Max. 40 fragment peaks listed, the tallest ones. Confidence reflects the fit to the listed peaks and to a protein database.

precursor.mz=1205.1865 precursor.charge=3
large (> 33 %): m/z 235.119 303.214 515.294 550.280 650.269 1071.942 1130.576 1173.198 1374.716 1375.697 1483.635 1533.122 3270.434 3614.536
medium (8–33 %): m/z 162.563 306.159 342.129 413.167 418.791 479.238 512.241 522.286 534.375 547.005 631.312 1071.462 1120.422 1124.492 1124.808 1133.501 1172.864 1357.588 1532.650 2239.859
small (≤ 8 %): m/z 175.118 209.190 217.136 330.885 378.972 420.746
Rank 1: MLPHAPGVQMQAIPEDAVQEDS(ph)GDEEEDPDKR - 0.60
Explained peaks: 175.118 is y1+ +R, 303.214 is y2+ +K, 515.294 is y4+ +PD, 2239.859 is y19+, 1120.422 is y19++, 1532.650 is y27++, 479.238 is b4+, 550.280 is b5+ +A, 631.312 is b12++, 1374.716 is b13+ +I, 1483.635 is b27-H2O++, 217.136 is a2+, 522.286 is a5+, 235.119 is PH internal, 306.159 is PHA internal, 342.129 is PED internal, 413.167 is PEDA internal

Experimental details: Material from Carassius carassius was analysed. Sample conditions: material: brain; extract: phosphopeptides (TiO2 enrichment). Peptides were generated by digestion with trypsin. Instrument | Q Exactive.